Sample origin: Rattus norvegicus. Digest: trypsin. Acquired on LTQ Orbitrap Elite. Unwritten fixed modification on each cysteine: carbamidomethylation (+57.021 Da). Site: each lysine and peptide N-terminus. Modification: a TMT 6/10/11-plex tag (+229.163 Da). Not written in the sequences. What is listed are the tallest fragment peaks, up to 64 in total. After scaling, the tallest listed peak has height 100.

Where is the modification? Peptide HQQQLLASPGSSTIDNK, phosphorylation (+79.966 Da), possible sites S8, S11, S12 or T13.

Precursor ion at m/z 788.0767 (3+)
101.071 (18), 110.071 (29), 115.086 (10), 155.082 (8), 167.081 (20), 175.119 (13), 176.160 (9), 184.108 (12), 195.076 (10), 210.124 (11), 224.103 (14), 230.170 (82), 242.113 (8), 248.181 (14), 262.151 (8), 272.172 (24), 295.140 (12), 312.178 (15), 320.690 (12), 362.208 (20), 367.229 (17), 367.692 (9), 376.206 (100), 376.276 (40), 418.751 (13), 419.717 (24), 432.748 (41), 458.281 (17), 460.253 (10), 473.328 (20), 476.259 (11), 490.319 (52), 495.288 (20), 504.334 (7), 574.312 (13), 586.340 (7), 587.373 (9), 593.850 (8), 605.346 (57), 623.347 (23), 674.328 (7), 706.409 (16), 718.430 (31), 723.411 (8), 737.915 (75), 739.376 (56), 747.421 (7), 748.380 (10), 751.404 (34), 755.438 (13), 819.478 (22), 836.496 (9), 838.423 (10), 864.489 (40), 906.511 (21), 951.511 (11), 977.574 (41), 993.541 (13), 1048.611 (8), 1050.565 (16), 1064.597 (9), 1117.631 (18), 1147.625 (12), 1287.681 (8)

The modification is located at S8, i.e. HQQQLLAS(ph)PGSSTIDNK. y9^2+ at 574.312, y7 at 993.541 and y8 at 1050.565 will fit S8 but will not fit S11. Ion evidence (y6 at 906.511, y7 at 993.541 and y8 at 1050.565) fits S8, not S12. With the modification on S8 there is a fit to y5 at 819.478, y6 at 906.511 and y8 at 1050.565; with it on T13 there is not.

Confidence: secure
Fragment matches:
immonium Q	101.07
immonium H	110.07
internal-PG	155.08
internal-PGS-18	224.10
tag ion	230.17
internal-PGS	242.11
b3^2+	312.18
b1	367.23
b4-17^2+	367.69
b4^2+	376.21
y1	376.28
b5^2+	432.75
y2	490.32
b2	495.29
y9^2+	574.31
y3	605.35
b3	623.35
y4	718.43
a4	723.41
b4	751.40
y5	819.48
a5	836.50
b5	864.49
y6	906.51
b6	977.57
y7	993.54
b7	1048.61
y8	1050.57
b8-98	1117.63
y9	1147.63
y11-98	1287.68